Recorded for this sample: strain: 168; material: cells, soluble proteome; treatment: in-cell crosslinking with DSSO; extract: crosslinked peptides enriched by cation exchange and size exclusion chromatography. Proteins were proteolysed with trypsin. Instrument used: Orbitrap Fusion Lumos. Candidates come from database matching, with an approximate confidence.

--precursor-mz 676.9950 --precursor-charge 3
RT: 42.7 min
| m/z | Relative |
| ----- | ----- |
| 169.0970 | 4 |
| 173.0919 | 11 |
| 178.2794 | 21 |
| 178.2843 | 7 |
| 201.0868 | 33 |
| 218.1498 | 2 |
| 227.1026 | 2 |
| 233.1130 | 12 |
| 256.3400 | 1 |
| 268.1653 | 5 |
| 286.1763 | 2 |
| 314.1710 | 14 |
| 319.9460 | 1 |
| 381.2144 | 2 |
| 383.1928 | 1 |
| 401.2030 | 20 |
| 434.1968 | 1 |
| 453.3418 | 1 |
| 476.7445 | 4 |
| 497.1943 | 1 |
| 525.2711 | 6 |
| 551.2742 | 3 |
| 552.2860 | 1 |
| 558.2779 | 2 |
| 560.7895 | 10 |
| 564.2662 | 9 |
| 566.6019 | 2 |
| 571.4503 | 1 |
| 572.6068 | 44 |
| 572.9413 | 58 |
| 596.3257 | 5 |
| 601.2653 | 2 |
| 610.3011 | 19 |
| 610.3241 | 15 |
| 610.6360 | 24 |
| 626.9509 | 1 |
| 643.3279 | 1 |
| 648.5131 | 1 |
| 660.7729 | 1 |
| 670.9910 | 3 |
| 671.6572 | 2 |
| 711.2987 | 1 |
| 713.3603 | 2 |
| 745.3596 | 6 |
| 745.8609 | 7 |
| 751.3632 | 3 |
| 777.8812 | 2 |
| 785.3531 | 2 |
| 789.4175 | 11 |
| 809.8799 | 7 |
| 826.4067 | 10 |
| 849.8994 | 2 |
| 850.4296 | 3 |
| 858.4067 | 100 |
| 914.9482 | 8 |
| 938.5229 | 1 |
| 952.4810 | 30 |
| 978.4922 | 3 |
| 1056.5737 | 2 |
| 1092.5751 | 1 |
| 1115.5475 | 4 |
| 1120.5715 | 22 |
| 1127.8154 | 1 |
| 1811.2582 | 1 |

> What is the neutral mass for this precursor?
From (m/z − 1.00728) × 3 we get 2027.963 Da.

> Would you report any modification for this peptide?
Yes, modified as follows: oxidation on M7.

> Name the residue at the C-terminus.
K, lysine.

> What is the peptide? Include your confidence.
AELPEGM[Oxidation]AVHQVFEEQAK
Probability: 99%
Also possible: none found

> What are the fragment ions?
mz,ion
218.1498,y2
751.3632,y6
850.4296,y7
978.4922,y8
1115.5475,y9
558.2779,y9(2+)
643.3279,y11(2+)
745.3596,y13(2+)
809.8799,y14(2+)
858.4067,y15(2+)
572.6068,y15(3+)
914.9482,y16(2+)
610.3011,y16(3+)
201.0868,b2
314.1710,b3
713.3603,y13-CH4SO(2+)
777.8812,y14-CH4SO(2+)
826.4067,y15-CH4SO(2+)
849.8994,y15-NH3(2+)
173.0919,a2
286.1763,a3
670.9910,parent-H2O(3+)
601.2653,internal PEGM[Oxidation]AV
572.9413,y15(3+) isotope
610.6360,y16(3+) isotope
745.8609,y13(2+) isotope